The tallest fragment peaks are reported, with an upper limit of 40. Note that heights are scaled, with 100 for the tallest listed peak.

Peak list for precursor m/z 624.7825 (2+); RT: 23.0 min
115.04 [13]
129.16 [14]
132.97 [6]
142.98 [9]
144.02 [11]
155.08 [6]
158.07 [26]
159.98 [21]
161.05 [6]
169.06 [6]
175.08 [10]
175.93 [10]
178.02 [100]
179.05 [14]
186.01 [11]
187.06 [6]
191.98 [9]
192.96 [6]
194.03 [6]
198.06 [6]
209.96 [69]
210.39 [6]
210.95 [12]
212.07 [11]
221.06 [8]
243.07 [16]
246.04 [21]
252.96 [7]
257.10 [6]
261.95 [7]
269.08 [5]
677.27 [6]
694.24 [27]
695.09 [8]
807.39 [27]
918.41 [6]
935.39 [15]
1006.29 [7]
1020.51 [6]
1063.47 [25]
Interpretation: [Carbamidomethyl]-GAGAQIC[Carbamidomethyl]QAC[Carbamidomethyl]R - fair
Measured neutral mass: 1247.550 Da
Peaks accounted for: 175.08 y1 | 694.24 y5 | 807.39 y6 | 935.39 y7 | 1006.29 y8 | 1063.47 y9 | 115.04 b1 | 186.01 b2 | 243.07 b3 | 677.27 y5-NH3 | 918.41 y7-NH3 | 169.06 b2-NH3 | 158.07 a2 or y1-NH3 | 695.09 y5 13C

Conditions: Proteolysis: trypsin. The data were collected using HCD fragmentation. Expect fragment mass errors of up to 0.5 m/z.